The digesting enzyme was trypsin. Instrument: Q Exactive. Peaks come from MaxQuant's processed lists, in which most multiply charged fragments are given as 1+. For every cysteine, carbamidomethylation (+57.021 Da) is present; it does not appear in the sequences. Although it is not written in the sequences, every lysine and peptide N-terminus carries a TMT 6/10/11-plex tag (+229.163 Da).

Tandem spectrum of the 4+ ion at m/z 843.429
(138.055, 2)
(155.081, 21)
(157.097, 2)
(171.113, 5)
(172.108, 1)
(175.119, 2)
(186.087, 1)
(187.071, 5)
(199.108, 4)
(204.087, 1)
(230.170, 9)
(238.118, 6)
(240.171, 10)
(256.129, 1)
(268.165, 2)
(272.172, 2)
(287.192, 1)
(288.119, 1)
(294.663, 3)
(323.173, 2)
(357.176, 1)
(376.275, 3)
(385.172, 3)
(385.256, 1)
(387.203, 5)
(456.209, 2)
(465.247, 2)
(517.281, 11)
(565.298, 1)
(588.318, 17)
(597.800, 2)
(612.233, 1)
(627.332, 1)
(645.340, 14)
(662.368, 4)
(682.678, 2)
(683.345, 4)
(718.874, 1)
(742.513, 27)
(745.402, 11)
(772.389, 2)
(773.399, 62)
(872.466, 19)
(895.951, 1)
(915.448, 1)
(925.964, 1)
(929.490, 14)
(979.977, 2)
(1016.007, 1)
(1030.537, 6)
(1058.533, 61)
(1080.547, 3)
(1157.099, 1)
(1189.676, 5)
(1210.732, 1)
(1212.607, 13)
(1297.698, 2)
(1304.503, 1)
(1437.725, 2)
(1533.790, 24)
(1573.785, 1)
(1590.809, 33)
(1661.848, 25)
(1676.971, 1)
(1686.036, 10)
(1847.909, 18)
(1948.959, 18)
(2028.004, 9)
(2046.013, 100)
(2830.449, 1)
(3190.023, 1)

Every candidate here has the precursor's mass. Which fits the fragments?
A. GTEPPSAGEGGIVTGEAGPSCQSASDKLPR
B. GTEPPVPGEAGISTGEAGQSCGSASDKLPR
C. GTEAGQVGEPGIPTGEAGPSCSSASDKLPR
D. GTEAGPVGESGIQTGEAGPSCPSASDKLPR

C, that is, GTEAGQVGEPGIPTGEAGPSCSSASDKLPR. Totals of matched b and y ions: 6 for A, 6 for B, 24 for C and 9 for D.

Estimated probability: 0.99
Identified fragments:
2046.01,y18
773.40,b6
1058.53,b9
1590.81,y13
742.51,y4
1661.85,y14
1533.79,y12
155.08,internal PG
872.47,b7
1847.91,y16
1948.96,y17
588.32,b4
929.49,b8
645.34,b5
1212.61,b11
745.40,a6
517.28,b3
230.17,whole tag
2028.00,y18-H2O
1030.54,a9
238.12,internal PTG-H2O
1189.68,y9
171.11,internal GI
187.07,internal GE
199.11,internal PT
385.17,internal PTGE
682.68,y18^3+
175.12,y1
157.10,internal VG
268.17,internal PGI
456.21,internal PTGEA
272.17,y2
186.09,internal GQ
385.26,y3
1157.10,y21^2+
256.13,internal PTG
915.45,y16-H2O^2+
1573.79,y13-NH3
287.19,b1
288.12,internal TGE
895.95,y15^2+
627.33,b5-H2O
718.87,y11^2+